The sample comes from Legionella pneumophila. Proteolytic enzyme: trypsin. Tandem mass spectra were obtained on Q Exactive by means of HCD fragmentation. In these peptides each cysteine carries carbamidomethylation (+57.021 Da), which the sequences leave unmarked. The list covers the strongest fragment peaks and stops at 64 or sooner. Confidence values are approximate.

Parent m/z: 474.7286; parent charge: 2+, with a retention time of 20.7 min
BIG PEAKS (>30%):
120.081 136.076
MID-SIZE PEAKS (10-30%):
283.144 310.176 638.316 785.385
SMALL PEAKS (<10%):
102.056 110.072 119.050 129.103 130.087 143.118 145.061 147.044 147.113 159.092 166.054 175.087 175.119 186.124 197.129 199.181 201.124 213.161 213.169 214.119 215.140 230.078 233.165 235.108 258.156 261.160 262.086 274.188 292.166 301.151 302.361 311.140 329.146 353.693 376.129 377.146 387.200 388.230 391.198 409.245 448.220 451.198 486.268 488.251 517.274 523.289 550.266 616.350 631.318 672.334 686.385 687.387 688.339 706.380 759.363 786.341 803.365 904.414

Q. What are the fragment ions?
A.
* 147.11 = y1 +K
* 310.18 = y2 +Y
* 409.25 = y3 +V
* 523.29 = y4 +N
* 638.32 = y5 +D
* 785.39 = y6 +F
* 311.14 = b2 +YF
* 129.10 = y1-H2O
* 130.09 = y1-NH3
* 292.17 = y2-H2O
* 283.14 = a2
* 186.12 = int NV-CO
* 214.12 = int NV
* 230.08 = int DN
* 329.15 = int DNV
* 377.15 = int FDN
* 120.08 = imm(F)
* 136.08 = imm(Y)

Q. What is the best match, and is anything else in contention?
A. YFDNVYK
Match confidence: very high, 99%